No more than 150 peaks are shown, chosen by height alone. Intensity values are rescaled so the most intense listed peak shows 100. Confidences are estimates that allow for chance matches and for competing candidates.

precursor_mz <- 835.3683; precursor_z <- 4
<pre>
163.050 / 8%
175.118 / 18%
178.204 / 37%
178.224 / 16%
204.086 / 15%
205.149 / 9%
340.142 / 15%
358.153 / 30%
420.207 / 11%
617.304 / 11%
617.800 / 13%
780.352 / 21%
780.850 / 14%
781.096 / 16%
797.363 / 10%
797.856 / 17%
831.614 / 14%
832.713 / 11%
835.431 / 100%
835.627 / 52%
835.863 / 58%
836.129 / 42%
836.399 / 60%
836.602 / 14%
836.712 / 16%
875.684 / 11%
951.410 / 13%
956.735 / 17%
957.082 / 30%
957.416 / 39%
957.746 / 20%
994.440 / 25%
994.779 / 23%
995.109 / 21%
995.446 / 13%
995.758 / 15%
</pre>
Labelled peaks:
m/z 175.118: y1 +R
m/z 420.207: y7²⁺
m/z 617.304: y11²⁺
m/z 797.363: y14²⁺ +EC[+57.0215]A
m/z 832.713: y22³⁺
m/z 956.735: y25³⁺ +NEE
m/z 994.440: y26³⁺ +L
m/z 780.352: y27⁴⁺ +H
m/z 358.153: b3 +GYH
m/z 951.410: y8-NH3
m/z 340.142: b3-H2O
m/z 617.800: y11²⁺ iso1
m/z 994.779: y26³⁺ iso1
m/z 995.109: y26³⁺ iso2
m/z 995.446: y26³⁺ iso3
Ranked matches:
#1 GYHLNEEGTRC[+57.0215]VDVDEC[+57.0215]APPAEPC[+57.0215]GRGHR (90%)
Modified residues: carbamidomethylation on C11, carbamidomethylation on C17 and carbamidomethylation on C24
Precursor mass error: +0.9 ppm
Bond coverage: 8 of 28
Observed mass: 3337.444 Da
Residues the ladder does not order: G1-Y2, N5-E7, G8-D15, E16-A18, P19-E22, P23-H28

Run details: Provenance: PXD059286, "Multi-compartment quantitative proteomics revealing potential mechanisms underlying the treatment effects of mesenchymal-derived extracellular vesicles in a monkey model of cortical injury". The sample was obtained from Macaca mulatta. Digestion: trypsin. Acquired on Orbitrap Fusion Lumos with HCD.